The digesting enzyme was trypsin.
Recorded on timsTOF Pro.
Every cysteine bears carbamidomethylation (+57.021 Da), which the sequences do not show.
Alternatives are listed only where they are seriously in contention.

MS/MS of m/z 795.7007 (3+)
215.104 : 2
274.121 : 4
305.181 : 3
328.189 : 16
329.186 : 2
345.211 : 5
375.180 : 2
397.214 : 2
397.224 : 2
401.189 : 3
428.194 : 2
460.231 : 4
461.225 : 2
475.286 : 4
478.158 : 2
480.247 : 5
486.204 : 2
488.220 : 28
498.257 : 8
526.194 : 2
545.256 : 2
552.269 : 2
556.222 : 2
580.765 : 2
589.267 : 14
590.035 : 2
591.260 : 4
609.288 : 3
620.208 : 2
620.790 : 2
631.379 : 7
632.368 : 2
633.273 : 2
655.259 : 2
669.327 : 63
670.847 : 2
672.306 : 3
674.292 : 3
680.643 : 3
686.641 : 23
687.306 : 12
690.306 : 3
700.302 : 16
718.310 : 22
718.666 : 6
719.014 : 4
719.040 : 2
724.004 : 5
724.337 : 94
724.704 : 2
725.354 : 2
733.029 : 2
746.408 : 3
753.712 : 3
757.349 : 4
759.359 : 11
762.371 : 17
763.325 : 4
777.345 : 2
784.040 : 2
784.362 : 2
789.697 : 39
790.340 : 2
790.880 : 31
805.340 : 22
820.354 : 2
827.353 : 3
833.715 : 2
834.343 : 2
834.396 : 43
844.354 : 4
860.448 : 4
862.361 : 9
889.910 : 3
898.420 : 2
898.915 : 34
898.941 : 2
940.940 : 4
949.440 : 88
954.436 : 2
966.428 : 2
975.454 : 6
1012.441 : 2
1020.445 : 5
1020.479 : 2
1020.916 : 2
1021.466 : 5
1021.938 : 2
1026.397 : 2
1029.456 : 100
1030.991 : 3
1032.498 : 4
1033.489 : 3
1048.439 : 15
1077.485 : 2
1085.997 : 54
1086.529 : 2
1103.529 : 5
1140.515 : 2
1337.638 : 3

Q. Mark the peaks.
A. y3 305.181 | y5 475.286 | y7 631.379 | y8 746.408 | y9 860.448 | y11 1032.498 | y12 1103.529 | y12^2 552.269 | y14 1337.638 | y14^2 669.327 | y15^2 762.371 | y16^2 790.880 | y17^2 834.396 | y18^2 898.915 | y19^2 949.440 | y20^2 1029.456 | y20^3 686.641 | y21^2 1085.997 | y21^3 724.337 | b2 215.104 | b3 328.189 | b4 488.220 | b5 589.267 | b6 718.310 | b7 805.340 | b8 862.361 | b9 1048.439 | b14^2 763.325 | b15^2 820.354 | y18-H2O^2 889.910 | y19-NH3^2 940.940 | y20-H2O^2 1020.445 | y21-NH3^2 1077.485 | b6-H2O 700.302 | b8-H2O 844.354 | a7 777.345 | precursor-H2O^3 789.697 | internal-LC 274.121 | internal-SGWP 428.194 | internal-CTES 478.158

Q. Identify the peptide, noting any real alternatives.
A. DVLCTESGWPHAGDNN(+0.98)GVAVASK
Estimated confidence: near certain
Alternative assignments: none